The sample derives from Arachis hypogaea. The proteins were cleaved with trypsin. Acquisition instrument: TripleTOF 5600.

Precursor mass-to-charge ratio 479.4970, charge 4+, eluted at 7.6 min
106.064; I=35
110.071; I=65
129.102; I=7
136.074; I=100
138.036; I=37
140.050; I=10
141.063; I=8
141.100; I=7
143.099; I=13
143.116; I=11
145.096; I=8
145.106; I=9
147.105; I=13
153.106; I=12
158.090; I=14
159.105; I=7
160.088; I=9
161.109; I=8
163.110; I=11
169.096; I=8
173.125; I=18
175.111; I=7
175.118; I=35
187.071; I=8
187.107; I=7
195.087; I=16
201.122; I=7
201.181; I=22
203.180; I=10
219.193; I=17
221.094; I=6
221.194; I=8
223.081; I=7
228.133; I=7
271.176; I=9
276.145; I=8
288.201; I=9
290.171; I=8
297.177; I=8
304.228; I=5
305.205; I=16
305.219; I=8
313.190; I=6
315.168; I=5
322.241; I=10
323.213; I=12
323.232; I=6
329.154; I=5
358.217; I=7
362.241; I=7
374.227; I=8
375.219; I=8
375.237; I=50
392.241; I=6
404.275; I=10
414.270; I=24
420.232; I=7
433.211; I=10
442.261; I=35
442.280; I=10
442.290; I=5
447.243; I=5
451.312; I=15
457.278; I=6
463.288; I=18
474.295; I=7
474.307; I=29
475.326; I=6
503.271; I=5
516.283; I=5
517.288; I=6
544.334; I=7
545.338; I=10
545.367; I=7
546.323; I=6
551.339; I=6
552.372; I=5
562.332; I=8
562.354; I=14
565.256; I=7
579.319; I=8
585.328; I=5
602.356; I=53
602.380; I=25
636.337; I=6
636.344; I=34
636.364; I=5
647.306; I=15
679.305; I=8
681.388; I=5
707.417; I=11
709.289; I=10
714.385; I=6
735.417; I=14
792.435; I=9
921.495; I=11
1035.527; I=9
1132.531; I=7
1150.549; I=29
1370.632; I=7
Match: (itraq8)-HHGVGENDYGAVSLR (99%)
PTMs: an iTRAQ 8-plex tag on the N-terminus | Bonds covered: 14 of 14 | From protein: Sec16 Sec23-binding domain-containing protein (Ahy_B03g067491, A0A445A6Z6) | Residues: 341-355 | Neutral mass: 1913.959 Da | Order not shown by the fragments: none
Matched peaks:
175.118,y1
288.201,y2
375.237,y3
474.307,y4
545.338,y5
602.356,y6
442.280,b1
579.319,b2
290.171,b2^2
636.344,b3
735.417,b4
792.435,b5
921.495,b6
1035.527,b7
1150.549,b8
1370.632,b10
158.090,y1-17
271.176,y2-17
457.278,y4-17
585.328,y6-17
1132.531,b8-18
414.270,a1
551.339,a2
707.417,a4
169.096,int VS-18
187.071,int GE
187.107,int VS
195.087,int HG
201.122,int SL
228.133,int GAV
110.071,immonium H
136.074,immonium Y